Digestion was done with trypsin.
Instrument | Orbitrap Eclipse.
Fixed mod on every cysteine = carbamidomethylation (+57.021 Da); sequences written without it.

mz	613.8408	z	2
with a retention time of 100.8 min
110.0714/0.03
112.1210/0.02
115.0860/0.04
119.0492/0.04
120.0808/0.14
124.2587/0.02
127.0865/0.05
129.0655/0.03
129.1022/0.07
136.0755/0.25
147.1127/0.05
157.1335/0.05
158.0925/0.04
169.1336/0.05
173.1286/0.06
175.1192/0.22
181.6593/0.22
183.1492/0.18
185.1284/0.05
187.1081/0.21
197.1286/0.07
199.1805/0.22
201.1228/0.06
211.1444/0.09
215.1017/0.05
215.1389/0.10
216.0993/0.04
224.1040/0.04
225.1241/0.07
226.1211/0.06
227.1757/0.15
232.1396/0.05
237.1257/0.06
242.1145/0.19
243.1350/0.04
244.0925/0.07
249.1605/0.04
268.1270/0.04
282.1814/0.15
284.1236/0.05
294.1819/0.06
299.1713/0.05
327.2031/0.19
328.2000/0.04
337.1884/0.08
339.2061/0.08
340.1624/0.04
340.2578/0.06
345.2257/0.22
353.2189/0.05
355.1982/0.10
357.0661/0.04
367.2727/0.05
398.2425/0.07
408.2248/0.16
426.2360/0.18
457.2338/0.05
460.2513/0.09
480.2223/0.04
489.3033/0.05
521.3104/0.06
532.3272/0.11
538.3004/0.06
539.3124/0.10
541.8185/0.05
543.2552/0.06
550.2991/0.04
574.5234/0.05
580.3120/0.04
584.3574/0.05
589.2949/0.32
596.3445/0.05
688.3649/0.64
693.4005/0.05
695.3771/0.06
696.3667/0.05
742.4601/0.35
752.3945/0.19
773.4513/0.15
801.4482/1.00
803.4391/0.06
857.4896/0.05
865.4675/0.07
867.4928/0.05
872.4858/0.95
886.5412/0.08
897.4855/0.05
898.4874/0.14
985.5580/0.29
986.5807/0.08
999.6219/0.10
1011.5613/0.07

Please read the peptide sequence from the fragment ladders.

Precursor: m/z 613.8408; charge: 2+; neutral mass: 1225.667 Da.

y series, C-terminal end first, starting from the mass of water plus a proton (19.018):
y1 175.1192: +156.1014 = R
y2 232.1396: +57.0204 = G
y3 345.2257: +113.0861 = L/I
y4 460.2513: +115.0256 = D
y5 589.2949: +129.0436 = E
y6 688.3649: +99.0700 = V
y7 801.4482: +113.0833 = L/I
y8 872.4858: +71.0376 = A
From: last y ion; to: whole peptide (MH+); difference: 354.19 = a gap of unknown composition

With a proton (1.007) as the starting point, the b ladder from the N-terminus reads:
b ion 242.1145: +241.1072 = a gap of unknown composition
b ion 355.1982: +113.0837 = L/I
b ion 426.2360: +71.0378 = A

So far the sequence reads <gap 241.1072>LALVEDLGR, with masses in place of the unread parts. Each L may be isoleucine.

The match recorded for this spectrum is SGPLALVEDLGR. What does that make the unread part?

- SGP: calculated 241.106, observed 241.1072
Total: 1225.667 Da calculated, 1225.667 Da from the precursor.

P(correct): 99%
Explained peaks: {"int(LA-CO)": 157.1335, "y1-NH3": 158.0925, "y1": 175.1192, "int(PL-CO)": 183.1492, "int(LA)": 185.1284, "int(PL)": 211.1444, "b3-H2O": 224.1040, "y2": 232.1396, "b3": 242.1145, "int(PLA)": 282.1814, "a4": 327.2031, "y3-NH3": 328.2000, "b4-H2O": 337.1884, "int(GPLA)": 339.2061, "y3": 345.2257, "b4": 355.1982, "a5": 398.2425, "b5-H2O": 408.2248, "b5": 426.2360, "int(LVED)": 457.2338, "y4": 460.2513, "b6-H2O": 521.3104, "y10 2+": 541.8185, "y5": 589.2949, "y6": 688.3649, "y7": 801.4482, "y8": 872.4858}